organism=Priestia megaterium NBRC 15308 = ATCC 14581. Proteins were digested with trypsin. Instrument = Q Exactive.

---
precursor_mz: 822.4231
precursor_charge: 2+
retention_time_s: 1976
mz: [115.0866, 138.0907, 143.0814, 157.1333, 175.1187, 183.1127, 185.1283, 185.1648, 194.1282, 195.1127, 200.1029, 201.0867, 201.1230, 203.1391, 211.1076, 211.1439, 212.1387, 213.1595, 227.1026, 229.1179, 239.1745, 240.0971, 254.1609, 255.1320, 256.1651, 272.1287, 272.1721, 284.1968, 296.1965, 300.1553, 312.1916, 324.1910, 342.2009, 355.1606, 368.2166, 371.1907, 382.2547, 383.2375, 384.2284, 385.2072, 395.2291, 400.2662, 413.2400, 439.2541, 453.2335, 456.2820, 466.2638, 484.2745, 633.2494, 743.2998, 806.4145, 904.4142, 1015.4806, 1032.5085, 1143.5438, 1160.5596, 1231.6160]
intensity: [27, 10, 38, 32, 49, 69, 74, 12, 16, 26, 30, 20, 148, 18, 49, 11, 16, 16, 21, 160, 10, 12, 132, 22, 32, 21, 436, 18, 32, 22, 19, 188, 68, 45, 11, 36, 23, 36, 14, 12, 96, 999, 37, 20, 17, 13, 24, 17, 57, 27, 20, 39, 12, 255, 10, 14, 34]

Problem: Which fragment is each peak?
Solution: 115.0866 [int. AA-28], 143.0814 [int. AA], 157.1333 [int. LA-28], 185.1283 [int. LA], 185.1648 [int. VL-28], 200.1029 [int. AQ], 201.1230 [a2], 211.1076 [b2-18], 213.1595 [int. VL], 227.1026 [int. PE], 229.1179 [b2], 254.1609 [int. PR], 256.1651 [int. LAA], 284.1968 [int. VLA], 324.1910 [b3-18], 342.2009 [b3], 355.1606 [int. QPE], 382.2547 [y3-18], 383.2375 [y3-17], 395.2291 [b4-18], 400.2662 [y3], 413.2400 [b4], 456.2820 [a5], 466.2638 [b5-18], 484.2745 [b5], 633.2494 [int. PEQYD], 806.4145 [y6], 1015.4806 [y8-17], 1032.5085 [y8], 1143.5438 [y9-17], 1160.5596 [y9], 1231.6160 [y10]

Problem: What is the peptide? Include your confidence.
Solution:
1. EVLAAQPEQYDPRK - high

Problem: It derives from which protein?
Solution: Fructose-1,6-bisphosphate aldolase, class II (fba, A0A0B6ASR3), residues 246 to 259.

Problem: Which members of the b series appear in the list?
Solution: b2, b3, b4 and b5.